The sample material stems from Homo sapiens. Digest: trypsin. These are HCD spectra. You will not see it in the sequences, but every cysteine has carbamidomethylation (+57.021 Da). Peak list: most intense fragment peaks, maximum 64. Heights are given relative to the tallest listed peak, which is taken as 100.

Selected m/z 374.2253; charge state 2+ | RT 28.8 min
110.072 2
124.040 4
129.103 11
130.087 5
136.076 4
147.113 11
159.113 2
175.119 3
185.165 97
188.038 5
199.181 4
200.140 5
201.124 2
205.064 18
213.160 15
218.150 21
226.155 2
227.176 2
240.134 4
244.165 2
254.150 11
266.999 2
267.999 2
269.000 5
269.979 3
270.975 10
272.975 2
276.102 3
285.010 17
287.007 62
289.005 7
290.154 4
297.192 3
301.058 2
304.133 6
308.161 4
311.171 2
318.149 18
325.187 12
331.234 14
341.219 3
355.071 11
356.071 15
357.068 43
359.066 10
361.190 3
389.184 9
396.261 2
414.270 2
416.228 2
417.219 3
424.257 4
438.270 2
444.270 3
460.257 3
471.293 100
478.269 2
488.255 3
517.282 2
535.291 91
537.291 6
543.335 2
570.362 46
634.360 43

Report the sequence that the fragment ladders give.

Converting the precursor at m/z 374.2253 (2+) to neutral mass gives 746.436 Da.

y ions: C-terminus first, starting mass water plus a proton (19.018):
y1 147.113: +128.095 = K
y2 218.150: +71.037 = A
y3 331.234: +113.084 = L/I
y4 478.269: +147.035 = M(+15.99)
y5 535.291: +57.022 = G
y6 634.360: +99.069 = V
Remainder from the last y ion to MH+: 113.08 = L/I

Beginning at a proton (1.007), read the b ions from the N-terminus:
b2 213.160: +212.153 = a mass that would fit L/I + V
b4 417.219: +204.059 = a mass that would fit G + M(+15.99)
How far from the last b ion to MH+ minus water? 312.21 = maybe R + R

Peptide match IVGM[Oxidation]IAK; calc. mass 746.436 Da. Telling L from I takes more than these masses.

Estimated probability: 99%
Annotated peaks:
147.113 y1
218.150 y2
331.234 y3
478.269 y4
535.291 y5
634.360 y6
213.160 b2
417.219 b4
129.103 y1-H2O
130.087 y1-NH3
200.140 y2-H2O
201.124 y2-NH3
414.270 y4-CH4SO
460.257 y4-H2O
471.293 y5-CH4SO
570.362 y6-CH4SO
185.165 a2
304.133 int. VGM[Oxidation]
318.149 int. GM[Oxidation]I
389.184 int. GM[Oxidation]IA